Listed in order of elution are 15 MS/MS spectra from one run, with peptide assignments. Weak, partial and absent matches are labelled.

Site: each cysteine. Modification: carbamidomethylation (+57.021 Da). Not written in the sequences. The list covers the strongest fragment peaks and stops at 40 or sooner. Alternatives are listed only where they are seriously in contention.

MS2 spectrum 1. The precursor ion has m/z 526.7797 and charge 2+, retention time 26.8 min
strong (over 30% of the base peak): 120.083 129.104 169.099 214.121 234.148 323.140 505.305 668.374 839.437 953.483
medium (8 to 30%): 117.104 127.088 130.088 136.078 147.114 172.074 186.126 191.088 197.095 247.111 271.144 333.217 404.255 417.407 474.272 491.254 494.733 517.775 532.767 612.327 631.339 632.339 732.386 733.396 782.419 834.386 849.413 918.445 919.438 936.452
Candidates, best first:
1) VNGNYTAVSK | firm, 99%
Assignments:
ion	m/z
y8	839.437
y9	953.483
y2	234.148
y1-H2O	129.104
b2	214.121
y6	668.374
y5	505.305
y3	333.217
y4	404.255
b2-NH3	197.095
y1	147.114
imm(Y)	136.078
y7	782.419
y9-NH3	936.452
a2	186.126
NG internal	172.074
prec-H2O^2	517.775
b3	271.144
y1-NH3	130.088

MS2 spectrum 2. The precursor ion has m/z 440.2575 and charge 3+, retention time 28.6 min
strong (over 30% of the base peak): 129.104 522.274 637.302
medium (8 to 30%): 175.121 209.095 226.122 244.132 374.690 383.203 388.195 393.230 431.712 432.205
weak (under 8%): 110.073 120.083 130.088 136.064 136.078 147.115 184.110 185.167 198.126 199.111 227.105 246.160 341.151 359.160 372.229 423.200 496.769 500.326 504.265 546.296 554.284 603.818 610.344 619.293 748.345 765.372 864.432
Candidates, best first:
1) VKEDSFIKPQK | good, 90%
Assignments:
ion	m/z
y1-H2O	129.104
y3	372.229
imm(F)	120.083
y1	147.115
y10^2	610.344
y1-NH3	130.088
y9^2	546.296
y4	500.326

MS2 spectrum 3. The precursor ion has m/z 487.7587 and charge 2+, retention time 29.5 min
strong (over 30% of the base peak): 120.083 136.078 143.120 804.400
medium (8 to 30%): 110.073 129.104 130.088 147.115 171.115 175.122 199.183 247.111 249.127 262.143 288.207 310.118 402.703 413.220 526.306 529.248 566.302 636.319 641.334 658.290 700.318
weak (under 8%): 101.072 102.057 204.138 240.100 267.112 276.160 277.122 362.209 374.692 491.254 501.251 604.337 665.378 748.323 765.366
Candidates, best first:
1) AVYDIHEK | firm, 99%
Assignments:
ion	m/z
a2	143.120
y6	804.400
imm(Y)	136.078
b2	171.115
y4	526.306
y5	641.334
y1-H2O	129.104
y3	413.220
imm(H)	110.073
y1	147.115
y6^2	402.703
YDIH internal	529.248
y1-NH3	130.088
VYDI internal	491.254
HE internal	267.112
imm(E)	102.057
y2	276.160

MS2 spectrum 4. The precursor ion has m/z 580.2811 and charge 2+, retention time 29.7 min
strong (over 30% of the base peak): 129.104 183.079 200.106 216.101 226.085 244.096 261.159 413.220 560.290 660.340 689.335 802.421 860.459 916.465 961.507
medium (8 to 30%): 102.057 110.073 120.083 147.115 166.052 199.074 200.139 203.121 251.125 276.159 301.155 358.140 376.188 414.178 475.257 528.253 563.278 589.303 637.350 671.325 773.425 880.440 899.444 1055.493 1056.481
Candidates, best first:
1) NENIEFHEK | firm, 99%
Assignments:
ion	m/z
b2	244.096
y7	916.465
a2	216.101
y5	689.335
b2-H2O	226.085
y3	413.220
y4	560.290
y6	802.421
y1-H2O	129.104
b3	358.140
y1	147.115
imm(E)	102.057
imm(F)	120.083
imm(H)	110.073
y5-H2O	671.325
y2	276.159
y7-NH3	899.444

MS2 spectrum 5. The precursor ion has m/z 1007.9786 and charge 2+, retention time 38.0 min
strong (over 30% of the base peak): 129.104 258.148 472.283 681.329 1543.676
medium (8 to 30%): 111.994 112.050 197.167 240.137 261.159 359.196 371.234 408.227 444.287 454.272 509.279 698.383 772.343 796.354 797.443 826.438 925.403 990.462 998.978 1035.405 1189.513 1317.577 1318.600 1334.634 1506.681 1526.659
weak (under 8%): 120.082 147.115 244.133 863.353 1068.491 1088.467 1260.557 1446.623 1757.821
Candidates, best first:
1) KETLPEGATYEDGDTFNK | firm, 99%
Assignments:
ion	m/z
y14	1543.676
b4	472.283
y1-H2O	129.104
b2	258.148
y6	681.329
y4	509.279
y2	261.159
b2-H2O	240.137
y14^2	772.343
prec-H2O^2	998.978
a4	444.287
y12	1317.577
b4-H2O	454.272
b12	1334.634
b6	698.383
b3	359.196
y10	1189.513
y7	796.354
b8	826.438
y3	408.227
y8	925.403
b14	1506.681
y14-NH3	1526.659
y1	147.115
y9	1088.467
y16	1757.821
imm(F)	120.082
y11	1260.557
y13	1446.623
y2-NH3	244.133

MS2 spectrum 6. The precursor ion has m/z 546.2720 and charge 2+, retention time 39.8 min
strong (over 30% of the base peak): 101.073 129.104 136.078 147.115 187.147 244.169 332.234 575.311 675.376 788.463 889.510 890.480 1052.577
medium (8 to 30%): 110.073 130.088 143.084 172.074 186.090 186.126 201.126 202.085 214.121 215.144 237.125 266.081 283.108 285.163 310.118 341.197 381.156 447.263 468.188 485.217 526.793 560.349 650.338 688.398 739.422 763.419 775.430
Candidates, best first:
1) SNDSLADELK | good, 90%
Assignments:
ion	m/z
y1-H2O	129.104
y1	147.115
y5	575.311
b2	202.085
y7	775.430
y6	688.398
y1-NH3	130.088

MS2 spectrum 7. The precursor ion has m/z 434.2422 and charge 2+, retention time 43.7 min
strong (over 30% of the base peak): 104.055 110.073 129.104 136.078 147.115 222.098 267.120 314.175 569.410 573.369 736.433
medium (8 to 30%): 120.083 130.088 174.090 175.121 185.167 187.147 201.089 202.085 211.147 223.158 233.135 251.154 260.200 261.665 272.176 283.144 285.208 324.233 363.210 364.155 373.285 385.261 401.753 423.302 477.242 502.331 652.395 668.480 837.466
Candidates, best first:
1) MYAELLK | firm, 99%
Assignments:
ion	m/z
a2	267.120
imm(M)	104.055
y5	573.369
y6	736.433
y1	147.115
AEL internal	314.175
imm(Y)	136.078
y1-H2O	129.104
y2	260.200
y1-NH3	130.088
YAE internal	364.155
YAEL internal	477.242
y3	373.285
AE internal	201.089
y4	502.331

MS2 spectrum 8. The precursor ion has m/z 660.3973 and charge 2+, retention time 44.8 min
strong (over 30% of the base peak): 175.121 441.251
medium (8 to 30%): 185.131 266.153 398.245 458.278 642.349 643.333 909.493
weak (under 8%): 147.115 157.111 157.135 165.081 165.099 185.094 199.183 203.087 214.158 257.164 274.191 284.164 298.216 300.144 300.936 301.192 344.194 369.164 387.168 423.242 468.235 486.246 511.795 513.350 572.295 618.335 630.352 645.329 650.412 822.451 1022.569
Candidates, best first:
1) LALLSGDHPGIVK | good, 90%
Assignments:
ion	m/z
b2	185.131
y9	909.493
b3	298.216
y5	513.350
a2	157.135
y10	1022.569
y10^2	511.795
y1	147.115
y8	822.451
y6	650.412

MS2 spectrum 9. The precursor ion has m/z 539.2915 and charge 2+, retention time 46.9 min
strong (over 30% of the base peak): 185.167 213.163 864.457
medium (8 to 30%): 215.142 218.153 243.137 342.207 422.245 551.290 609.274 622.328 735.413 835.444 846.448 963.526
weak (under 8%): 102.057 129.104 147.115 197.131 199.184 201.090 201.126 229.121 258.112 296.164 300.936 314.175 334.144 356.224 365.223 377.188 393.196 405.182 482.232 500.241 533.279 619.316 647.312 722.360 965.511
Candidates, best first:
1) IELITDSMR | good, 90%
Assignments:
ion	m/z
b2	243.137
a2	215.142
y7	835.444
y5	609.274
y6	722.360
b3	356.224
y3	393.196
imm(E)	102.057
Another precursor seems to contribute: IVELAEGFAK (2+, m/z 538.81): y1 147.115, b2 213.163, y2 218.153, b3 342.207, y3 365.223, y4 422.245, y5 551.290, y6 622.328, y7 735.413, y8 864.457, y9 963.526

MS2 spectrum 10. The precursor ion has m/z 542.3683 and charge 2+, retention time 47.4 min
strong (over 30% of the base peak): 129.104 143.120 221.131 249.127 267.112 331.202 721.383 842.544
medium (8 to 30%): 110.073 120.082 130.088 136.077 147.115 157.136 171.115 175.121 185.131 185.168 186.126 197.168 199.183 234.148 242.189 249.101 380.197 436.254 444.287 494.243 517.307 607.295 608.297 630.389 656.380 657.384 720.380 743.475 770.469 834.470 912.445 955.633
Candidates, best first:
1) KLVLLAGIEK | good, 90%
Assignments:
ion	m/z
y1-H2O	129.104
y8	842.544
y1	147.115
y7	743.475
y9	955.633
y6	630.389
y1-NH3	130.088
y5	517.307
b2	242.189

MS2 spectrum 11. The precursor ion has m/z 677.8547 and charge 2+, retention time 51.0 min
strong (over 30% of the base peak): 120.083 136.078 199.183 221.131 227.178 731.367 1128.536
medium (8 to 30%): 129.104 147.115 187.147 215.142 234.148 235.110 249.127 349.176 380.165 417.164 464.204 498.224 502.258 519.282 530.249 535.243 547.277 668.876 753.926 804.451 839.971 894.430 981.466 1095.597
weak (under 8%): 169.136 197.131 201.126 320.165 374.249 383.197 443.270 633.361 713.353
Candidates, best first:
1) LIFSYPVADDSK | firm, 99%
Assignments:
ion	m/z
a2	199.183
y7	731.367
b2	227.178
imm(F)	120.083
y10	1128.536
imm(Y)	136.078
y9	981.466
y5	535.243
y8	894.430
y1-H2O	129.104
PVADD internal	498.224
FS internal	235.110
y4	464.204
y2	234.148
y3	349.176
y1	147.115
b4-H2O	443.270
b3	374.249
PV-CO internal	169.136
PV internal	197.131
PVAD internal	383.197
y7-H2O	713.353

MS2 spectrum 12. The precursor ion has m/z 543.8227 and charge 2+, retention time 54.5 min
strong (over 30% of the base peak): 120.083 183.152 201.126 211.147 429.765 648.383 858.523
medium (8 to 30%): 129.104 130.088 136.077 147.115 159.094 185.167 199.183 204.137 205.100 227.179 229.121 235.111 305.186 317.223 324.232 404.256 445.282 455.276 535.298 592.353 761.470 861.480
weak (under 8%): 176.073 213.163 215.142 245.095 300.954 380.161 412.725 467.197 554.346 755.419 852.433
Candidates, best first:
1) DIPIIMVSAK | firm, 99%
Assignments:
ion	m/z
a2	201.126
y8^2	429.765
y6	648.383
IP-CO internal	183.152
y8	858.523
IP internal	211.147
y7	761.470
y5	535.298
y1-H2O	129.104
II-CO internal	199.183
y1	147.115
IPI internal	324.232
y3	305.186
b2	229.121
y4	404.256
II internal	227.179
PIIM internal	455.276
y1-NH3	130.088
PIIMV internal	554.346

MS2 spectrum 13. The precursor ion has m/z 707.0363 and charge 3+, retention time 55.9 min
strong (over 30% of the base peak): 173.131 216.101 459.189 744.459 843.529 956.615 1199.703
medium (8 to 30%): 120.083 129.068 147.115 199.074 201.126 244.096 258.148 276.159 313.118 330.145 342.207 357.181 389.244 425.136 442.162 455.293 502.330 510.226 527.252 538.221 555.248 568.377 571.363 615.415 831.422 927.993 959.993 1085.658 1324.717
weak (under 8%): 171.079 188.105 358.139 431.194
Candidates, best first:
1) SISGIM[+15.9949]MGEHGLTAFPVLSR | speculative, 35%
2) SISGIMM[+15.9949]GEHGLTAFPVLSR | speculative, 25%
Positional isomers that this scan does not fully resolve.
Assignments (top candidate):
ion	m/z
a2	173.131
b2	201.126
y18^2	959.993
y5	571.363
y15^2	831.422
imm(F)	120.083

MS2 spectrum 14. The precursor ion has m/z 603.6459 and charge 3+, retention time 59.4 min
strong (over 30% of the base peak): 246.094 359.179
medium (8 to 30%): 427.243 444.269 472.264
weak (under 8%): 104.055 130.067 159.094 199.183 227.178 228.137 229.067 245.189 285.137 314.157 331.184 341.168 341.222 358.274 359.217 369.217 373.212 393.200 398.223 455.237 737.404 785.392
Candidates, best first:
1) FHLPIEWTPWEPEK | good, 90%
Assignments:
ion	m/z
y6	785.392
y3	373.212
b3	398.223
imm(W)	159.094
y6^2	393.200
b2	285.137
b6	737.404

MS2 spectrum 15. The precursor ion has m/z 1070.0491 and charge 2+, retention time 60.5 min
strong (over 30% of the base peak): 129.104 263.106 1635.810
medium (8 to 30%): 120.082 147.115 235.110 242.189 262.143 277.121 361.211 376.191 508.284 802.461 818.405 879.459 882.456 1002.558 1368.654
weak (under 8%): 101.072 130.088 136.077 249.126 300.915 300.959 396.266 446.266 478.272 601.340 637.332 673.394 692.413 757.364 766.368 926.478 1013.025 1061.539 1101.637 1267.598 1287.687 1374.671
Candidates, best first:
1) DFIKPGITSWDIEEFVDK | firm, 99%
Assignments:
ion	m/z
y1-H2O	129.104
b2	263.106
y14	1635.810
IK internal	242.189
y15^2	882.456
b3	376.191
a2	235.110
imm(F)	120.082
y2	262.143
y11	1368.654
y1	147.115
y4	508.284
y7	879.459
y3	361.211
EF internal	277.121
y14^2	818.405
EF-CO internal	249.126
y5	637.332
IKPG internal	396.266
prec-NH3^2	1061.539
y10	1267.598
y6	766.368
y1-NH3	130.088
b5	601.340

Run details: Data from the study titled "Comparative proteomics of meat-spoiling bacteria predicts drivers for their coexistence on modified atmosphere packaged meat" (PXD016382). The sample: material: bacterial cells; medium: meat simulation medium; time: exponential growth phase. Digested with trypsin. MS2 spectra: HCD, acquired on Q Exactive HF-X.